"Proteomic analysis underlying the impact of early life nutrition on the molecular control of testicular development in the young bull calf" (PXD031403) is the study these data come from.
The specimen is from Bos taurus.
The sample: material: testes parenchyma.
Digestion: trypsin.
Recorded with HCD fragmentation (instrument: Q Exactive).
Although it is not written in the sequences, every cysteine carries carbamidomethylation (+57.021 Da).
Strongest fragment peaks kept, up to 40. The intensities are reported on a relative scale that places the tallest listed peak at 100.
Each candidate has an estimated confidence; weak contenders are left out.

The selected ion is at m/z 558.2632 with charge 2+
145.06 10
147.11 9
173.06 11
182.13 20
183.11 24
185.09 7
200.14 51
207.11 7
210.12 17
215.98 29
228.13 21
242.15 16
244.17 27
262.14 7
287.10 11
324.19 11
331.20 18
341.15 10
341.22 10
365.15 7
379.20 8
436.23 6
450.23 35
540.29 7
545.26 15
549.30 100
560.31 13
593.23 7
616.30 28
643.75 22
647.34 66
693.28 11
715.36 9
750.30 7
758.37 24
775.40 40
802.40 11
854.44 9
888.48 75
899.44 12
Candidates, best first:
  ESPSVAGPEDK (99%)
Mods: none
Elemental formula: C46H74N12O20
Backbone bonds with an ion: 7 of 10
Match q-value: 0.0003
Precursor neutral mass: 1114.512 Da
Fragment ions:
  147.11 y1
  262.14 y2
  545.26 y5
  616.30 y6
  715.36 y7
  802.40 y8
  899.44 y9
  450.23 y9 2+